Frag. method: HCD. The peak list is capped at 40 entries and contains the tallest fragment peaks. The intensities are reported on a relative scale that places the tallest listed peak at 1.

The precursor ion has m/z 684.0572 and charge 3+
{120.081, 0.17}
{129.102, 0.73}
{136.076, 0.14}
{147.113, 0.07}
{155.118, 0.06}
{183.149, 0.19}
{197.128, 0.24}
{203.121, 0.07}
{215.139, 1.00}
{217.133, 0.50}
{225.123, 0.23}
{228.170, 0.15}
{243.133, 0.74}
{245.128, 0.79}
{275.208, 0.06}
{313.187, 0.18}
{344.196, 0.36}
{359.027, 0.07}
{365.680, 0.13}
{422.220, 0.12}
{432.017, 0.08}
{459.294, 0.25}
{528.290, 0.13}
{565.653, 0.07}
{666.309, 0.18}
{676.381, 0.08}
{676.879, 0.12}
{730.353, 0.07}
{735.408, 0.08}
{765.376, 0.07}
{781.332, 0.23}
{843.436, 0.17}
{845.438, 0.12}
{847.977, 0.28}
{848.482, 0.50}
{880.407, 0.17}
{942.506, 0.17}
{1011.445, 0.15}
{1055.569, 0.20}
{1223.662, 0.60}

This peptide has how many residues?
Peptide length = 18 residues.

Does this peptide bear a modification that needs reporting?
None.

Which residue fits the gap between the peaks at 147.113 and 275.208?
Difference 128.095, in line with lysine (K) (residue mass 128.095).

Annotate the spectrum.
147.113 y1 +K; 275.208 y2 +K; 459.294 y4 +PS; 845.438 y7 +EQE; 1055.569 y9 +PI; 528.290 y9 2+; 1223.662 y11 +PA; 676.381 y12 2+ +K; 847.977 y15 2+ +PFV; 565.653 y15 3+; 243.133 b2 +EL; 129.102 y1-H2O; 225.123 b2-H2O; 215.139 a2; 217.133 int(PF-CO); 228.170 int(VK); 245.128 int(PF); 313.187 int(PSK); 344.196 int(PFV); 120.081 F immonium; 676.879 y12 2+ M+1; 848.482 y15 2+ M+1

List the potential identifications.
ELIPFVKPAPIEQEPSKK
Assignment confidence: 0.99
Runners-up: none